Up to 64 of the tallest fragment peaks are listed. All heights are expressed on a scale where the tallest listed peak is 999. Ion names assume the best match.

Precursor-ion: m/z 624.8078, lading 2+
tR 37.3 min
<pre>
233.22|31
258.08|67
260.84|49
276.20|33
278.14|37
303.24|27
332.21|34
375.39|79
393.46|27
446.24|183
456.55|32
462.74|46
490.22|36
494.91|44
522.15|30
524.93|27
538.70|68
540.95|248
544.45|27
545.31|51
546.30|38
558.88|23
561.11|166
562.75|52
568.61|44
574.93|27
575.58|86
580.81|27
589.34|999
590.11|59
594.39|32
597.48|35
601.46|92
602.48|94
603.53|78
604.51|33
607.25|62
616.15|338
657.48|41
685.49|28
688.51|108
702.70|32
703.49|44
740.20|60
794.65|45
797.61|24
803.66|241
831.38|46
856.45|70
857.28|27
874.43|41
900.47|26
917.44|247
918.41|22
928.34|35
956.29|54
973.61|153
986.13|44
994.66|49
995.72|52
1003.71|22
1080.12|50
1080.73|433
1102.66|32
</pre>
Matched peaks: {"y2+": 276.20, "y3+": 375.39, "y5+": 575.58, "y6+": 688.51, "y8+": 917.44, "y9+": 1080.73, "y9++": 540.95, "y10++": 589.34, "b3+": 332.21, "b4+": 446.24, "b5+": 561.11, "b8+": 874.43, "b9+": 973.61, "b10+": 1102.66, "b5-NH3+": 544.45, "b6-NH3+": 657.48, "b8-H2O+": 856.45, "y7+ or b7+": 803.66, "prec-H2O++": 616.15, "b8-H2O+ isotope": 857.28, "y8+ isotope": 918.41}
Leading candidate: APYNDLEAVEK
Chance of being right: 99%
Modified residues: none
Elemental formula: C55H85N13O20
Calculated monoisotopic mass: 1247.6034 Da
Share of listed intensity explained: 66%
Backbone bonds with an ion: 9 of 10
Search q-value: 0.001
Observed mass: 1247.601 Da
Order not fixed by the main ion series: E7-A8

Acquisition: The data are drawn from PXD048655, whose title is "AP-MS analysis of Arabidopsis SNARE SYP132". Organism: Arabidopsis thaliana. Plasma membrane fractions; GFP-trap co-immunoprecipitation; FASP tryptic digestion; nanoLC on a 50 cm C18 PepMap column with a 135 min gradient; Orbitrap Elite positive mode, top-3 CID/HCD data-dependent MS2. Sample conditions: material: plasma membrane fraction, GFP-trap co-immunoprecipitate. Digestion: trypsin. Spectra were acquired by CID fragmentation; the instrument was LTQ Orbitrap Elite. Fragment tolerance: 0.5 m/z.